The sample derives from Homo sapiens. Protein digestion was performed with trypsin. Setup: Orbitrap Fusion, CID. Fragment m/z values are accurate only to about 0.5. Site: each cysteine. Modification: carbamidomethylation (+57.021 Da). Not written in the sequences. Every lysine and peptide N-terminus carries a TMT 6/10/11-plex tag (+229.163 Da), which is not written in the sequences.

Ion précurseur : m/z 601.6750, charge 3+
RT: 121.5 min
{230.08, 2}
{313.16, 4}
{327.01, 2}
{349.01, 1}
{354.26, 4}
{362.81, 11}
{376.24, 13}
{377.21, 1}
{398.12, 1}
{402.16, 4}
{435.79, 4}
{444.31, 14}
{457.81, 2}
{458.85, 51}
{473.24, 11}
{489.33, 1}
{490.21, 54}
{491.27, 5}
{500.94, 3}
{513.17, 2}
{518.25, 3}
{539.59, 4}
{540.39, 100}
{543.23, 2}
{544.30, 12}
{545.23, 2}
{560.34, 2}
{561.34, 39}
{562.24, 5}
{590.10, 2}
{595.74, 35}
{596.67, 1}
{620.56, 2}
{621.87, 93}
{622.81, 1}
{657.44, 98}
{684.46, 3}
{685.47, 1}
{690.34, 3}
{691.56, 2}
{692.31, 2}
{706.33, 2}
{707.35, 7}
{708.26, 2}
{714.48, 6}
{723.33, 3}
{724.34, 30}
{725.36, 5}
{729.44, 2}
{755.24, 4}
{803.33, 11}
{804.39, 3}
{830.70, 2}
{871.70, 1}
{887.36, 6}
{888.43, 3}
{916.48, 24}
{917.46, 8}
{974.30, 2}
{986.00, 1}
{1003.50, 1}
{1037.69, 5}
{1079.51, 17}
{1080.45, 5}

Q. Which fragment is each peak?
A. 376.24 y1 +K | 803.33 y4 +DRR | 402.16 y4^2+ | 1079.51 y6 +M(ox)E | 540.39 y6^2+ | 621.87 y7^2+ +Y | 657.44 y8^2+ +A | 490.21 b2 +FL | 561.34 b3 +A | 724.34 b4 +Y | 362.81 b4^2+ | 500.94 b6^2+ +M(ox)E | 457.81 y5-H2O^2+ | 473.24 b2-NH3 | 544.30 b3-NH3 | 595.74 prec-H2O^3+ | 491.27 b2 isotope | 545.23 b3-NH3 isotope | 562.24 b3 isotope | 725.36 b4 isotope | 804.39 y4 isotope | 1080.45 y6 isotope

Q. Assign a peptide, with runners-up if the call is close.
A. FLAYM(ox)EDRRK (0.90)

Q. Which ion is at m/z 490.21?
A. That peak, m/z 490.21, is b2: the first 2 residues (FL), charge 1+.

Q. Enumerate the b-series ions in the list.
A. b2, b3, b4 and b6.

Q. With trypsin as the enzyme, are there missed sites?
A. 2 missed: after R8 and R9.